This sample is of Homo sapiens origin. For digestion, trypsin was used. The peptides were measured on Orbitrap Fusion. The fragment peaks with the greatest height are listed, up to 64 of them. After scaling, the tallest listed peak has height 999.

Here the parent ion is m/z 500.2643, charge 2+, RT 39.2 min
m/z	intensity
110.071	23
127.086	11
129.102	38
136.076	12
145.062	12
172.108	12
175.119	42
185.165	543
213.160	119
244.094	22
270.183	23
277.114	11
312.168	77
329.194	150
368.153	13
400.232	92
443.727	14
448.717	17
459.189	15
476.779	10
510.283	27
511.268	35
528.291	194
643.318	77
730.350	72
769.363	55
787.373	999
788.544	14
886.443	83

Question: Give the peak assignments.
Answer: 175.119: y1 +R, 329.194: y3 +PG, 400.232: y4 +A, 528.291: y5 +Q, 643.318: y6 +D, 730.350: y7 +S, 787.373: y8 +G, 886.443: y9 +V, 443.727: y9++, 213.160: b2 +LV, 270.183: b3 +G, 312.168: y3-NH3, 511.268: y5-NH3, 769.363: y8-H2O, 185.165: a2, 145.062: int. GS, 244.094: int. DQ

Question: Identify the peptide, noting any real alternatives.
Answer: LVGSDQAPGR
Confidence: 99%
Lower-ranked matches: none

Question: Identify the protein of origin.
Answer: Rab-like protein 6 (RABL6, Q3YEC7), residues 8 to 17.

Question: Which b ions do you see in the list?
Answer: b2 and b3.

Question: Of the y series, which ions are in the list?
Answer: y1, y3, y4, y5, y6, y7, y8 and y9.